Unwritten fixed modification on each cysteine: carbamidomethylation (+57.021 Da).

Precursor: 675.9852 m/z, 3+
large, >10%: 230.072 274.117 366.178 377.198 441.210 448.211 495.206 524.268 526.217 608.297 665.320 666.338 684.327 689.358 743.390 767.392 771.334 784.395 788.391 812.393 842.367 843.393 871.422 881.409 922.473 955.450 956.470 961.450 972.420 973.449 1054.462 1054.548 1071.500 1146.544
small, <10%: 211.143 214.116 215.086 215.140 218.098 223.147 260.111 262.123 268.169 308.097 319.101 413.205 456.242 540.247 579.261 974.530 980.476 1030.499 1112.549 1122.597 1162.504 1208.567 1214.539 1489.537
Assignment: HLDELGFCVIASCFTEK
Probability: 99%
Could also be: none
Mods: only the fixed ones
Monoisotopic mass: 2024.9336 Da
Error: +0.1 ppm
Matched intensity: 51%
Bonds covered: 10 of 16
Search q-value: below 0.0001
Residues whose order the peaks leave open: H1-D3, E4-L5, S12-C13, T15-K17
Matched peaks: 377.198 y3, 524.268 y4, 771.334 y6, 842.367 y7, 955.450 y8, 1214.539 y10, 366.178 b3, 608.297 b5, 665.320 b6, 812.393 b7, 972.420 b8, 1071.500 b9, 784.395 a7

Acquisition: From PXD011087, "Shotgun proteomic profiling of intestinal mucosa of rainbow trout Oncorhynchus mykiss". Sample source (organism): Oncorhynchus mykiss. Sample details: material: posterior intestinal mucosa; treatment: mock exposure (sterile tryptic soya broth); time: 3 days post exposure; extract: FASP tryptic digest. Protein cleavage by trypsin. For these measurements the instrument was TripleTOF 5600.